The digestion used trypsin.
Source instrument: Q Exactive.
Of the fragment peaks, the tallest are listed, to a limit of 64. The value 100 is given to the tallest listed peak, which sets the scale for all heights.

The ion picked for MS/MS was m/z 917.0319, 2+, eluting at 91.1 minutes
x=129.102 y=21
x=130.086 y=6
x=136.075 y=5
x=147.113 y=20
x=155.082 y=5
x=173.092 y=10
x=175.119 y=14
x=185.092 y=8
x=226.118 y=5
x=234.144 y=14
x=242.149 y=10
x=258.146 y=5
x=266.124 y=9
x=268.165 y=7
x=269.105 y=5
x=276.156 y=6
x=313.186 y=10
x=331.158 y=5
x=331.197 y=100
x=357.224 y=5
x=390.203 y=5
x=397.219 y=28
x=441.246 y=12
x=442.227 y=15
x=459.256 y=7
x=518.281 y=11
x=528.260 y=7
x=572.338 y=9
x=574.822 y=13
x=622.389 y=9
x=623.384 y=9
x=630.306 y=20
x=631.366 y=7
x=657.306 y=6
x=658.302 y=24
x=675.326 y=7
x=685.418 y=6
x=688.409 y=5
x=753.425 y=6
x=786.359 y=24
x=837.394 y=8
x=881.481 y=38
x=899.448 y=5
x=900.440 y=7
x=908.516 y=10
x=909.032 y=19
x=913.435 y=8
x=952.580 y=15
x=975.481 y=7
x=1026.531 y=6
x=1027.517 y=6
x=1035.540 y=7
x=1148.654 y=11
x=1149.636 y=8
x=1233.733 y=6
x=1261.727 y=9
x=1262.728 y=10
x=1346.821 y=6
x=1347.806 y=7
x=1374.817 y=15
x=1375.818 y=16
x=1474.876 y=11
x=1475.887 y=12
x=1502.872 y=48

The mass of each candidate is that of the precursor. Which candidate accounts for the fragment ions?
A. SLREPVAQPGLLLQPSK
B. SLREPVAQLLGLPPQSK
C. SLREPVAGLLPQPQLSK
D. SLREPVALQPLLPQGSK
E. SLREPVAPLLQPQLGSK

Final answer: A, SLREPVAQPGLLLQPSK. The matched b and y ions number 20 for A, 10 for B, 8 for C, 5 for D and 5 for E.

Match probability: 0.99
Annotation: y1-H2O (129.102), y1-NH3 (130.086), y1 (147.113), int PG (155.082), int PS (185.092), int QP (226.118), y2 (234.144), int LQ (242.149), int PVA (268.165), y3-H2O (313.186), y3 (331.197), b3 (357.224), b8^2 (441.246), y4-NH3 (442.227), y4 (459.256), b10^2 (518.281), y5 (572.338), b11^2 (574.822), int PGLLLQ (622.389), b12^2 (631.366), y6 (685.418), b7 (753.425), b8 (881.481), parent-NH3^2 (908.516), y9 (952.580), b10 (1035.540), b11 (1148.654), y12-NH3 (1233.733), b12 (1261.727), b12 isotope (1262.728), a13 (1346.821), y13 (1347.806), b13 (1374.817), b13 isotope (1375.818), a14 (1474.876), a14 isotope (1475.887), b14 (1502.872)